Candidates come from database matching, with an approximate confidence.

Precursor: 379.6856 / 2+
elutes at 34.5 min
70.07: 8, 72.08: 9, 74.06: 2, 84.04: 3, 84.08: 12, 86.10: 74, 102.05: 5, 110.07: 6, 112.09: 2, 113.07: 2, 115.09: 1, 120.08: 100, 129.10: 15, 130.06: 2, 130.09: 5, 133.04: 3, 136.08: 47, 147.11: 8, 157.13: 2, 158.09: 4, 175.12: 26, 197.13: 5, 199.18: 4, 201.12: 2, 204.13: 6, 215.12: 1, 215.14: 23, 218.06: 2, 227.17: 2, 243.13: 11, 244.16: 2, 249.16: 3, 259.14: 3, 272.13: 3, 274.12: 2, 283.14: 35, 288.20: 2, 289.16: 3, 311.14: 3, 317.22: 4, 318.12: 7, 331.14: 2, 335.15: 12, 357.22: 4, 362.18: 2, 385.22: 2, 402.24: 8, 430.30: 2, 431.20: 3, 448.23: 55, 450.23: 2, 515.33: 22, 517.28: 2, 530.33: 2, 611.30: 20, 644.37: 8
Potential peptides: {"(pyro)-QAAGLC(cam)R": "more likely than not"}
Peaks accounted for: 175.12: y1+, 335.15: y2+, 448.23: y3+, 311.14: b4+, 158.09: y1-NH3+, 318.12: y2-NH3+, 431.20: y3-NH3+, 84.04: a1+, 331.14: int. GLC(cam), 86.10: immonium L/I, 112.09: immonium R-NH3, 133.04: immonium C(cam)

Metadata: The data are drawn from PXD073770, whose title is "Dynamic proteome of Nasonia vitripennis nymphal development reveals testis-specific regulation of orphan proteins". Sample: Nasonia vitripennis. The proteins had been digested by trypsin. Analysis was carried out on Q Exactive HF.